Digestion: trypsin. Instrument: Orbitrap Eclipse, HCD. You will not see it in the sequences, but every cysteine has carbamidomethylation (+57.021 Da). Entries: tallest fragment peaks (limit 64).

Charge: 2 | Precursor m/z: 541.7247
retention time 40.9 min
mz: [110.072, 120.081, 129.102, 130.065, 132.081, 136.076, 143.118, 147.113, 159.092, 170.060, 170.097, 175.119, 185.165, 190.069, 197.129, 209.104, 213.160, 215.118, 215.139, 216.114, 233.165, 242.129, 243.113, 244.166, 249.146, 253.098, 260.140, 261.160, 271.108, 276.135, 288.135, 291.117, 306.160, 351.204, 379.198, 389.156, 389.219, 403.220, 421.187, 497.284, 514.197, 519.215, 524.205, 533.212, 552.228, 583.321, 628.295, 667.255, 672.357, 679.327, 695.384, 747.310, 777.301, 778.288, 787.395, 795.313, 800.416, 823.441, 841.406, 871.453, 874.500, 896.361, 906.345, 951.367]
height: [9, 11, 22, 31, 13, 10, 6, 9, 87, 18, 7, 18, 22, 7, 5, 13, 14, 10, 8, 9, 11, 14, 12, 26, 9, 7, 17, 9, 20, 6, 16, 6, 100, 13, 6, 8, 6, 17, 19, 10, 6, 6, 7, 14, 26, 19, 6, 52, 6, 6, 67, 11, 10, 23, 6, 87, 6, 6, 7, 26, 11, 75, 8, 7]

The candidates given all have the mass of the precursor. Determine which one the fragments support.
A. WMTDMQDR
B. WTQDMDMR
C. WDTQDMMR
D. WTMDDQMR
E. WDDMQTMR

B, namely WTQDMDMR. The matched b and y ions number 2 for A, 8 for B, 5 for C, 6 for D and 4 for E.

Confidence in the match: 0.99
Fragment annotation:
* 306.160 = y2
* 159.092 = immonium W
* 795.313 = y6
* 896.361 = y7
* 667.255 = y5
* 552.228 = y4
* 778.288 = y6-NH3
* 421.187 = y3
* 175.119 = y1
* 260.140 = a2
* 288.135 = b2
* 533.212 = precursor-NH3^2
* 389.156 = y6-H2O^2
* 514.197 = b4-NH3
Further peaks fit a co-eluting peptide: IFQPTPPGAR, charge 2, m/z 542.30; its peaks: b2 261.160, b3 389.219, y5 497.284, y7 695.384, y8 823.441